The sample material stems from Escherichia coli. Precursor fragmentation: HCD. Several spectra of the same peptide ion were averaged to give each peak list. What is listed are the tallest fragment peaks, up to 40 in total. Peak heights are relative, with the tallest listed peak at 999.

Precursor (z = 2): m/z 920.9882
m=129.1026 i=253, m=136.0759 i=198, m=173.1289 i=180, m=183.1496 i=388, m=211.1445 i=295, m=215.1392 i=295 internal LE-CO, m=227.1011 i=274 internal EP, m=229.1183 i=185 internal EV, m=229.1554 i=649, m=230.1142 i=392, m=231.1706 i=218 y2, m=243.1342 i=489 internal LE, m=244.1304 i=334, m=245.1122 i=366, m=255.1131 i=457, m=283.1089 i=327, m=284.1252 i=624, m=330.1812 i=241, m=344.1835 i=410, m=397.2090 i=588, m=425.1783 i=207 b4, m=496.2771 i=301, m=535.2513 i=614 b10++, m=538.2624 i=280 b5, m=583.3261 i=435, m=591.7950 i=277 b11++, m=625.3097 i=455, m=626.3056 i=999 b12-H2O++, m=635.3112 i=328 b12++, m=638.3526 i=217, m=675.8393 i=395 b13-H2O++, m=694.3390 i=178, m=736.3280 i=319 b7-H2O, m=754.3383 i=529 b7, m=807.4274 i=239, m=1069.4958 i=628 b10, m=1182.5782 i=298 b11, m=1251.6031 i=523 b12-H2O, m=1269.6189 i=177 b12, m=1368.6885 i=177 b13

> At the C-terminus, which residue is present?
Leucine or isoleucine [L/I].

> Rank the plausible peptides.
* DTHALSEPAFISVLEVL | very strong, 99%

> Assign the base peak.
m/z 626.3056 corresponds to b12-H2O++, i.e. the first 12 residues (DTHALSEPAFIS), charge 2+ after loss of water.

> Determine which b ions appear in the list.
b4, b5, b7, b10, b11, b12 and b13.

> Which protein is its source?
Phosphoglucomutase (pgm, P36938), residues 86 to 102.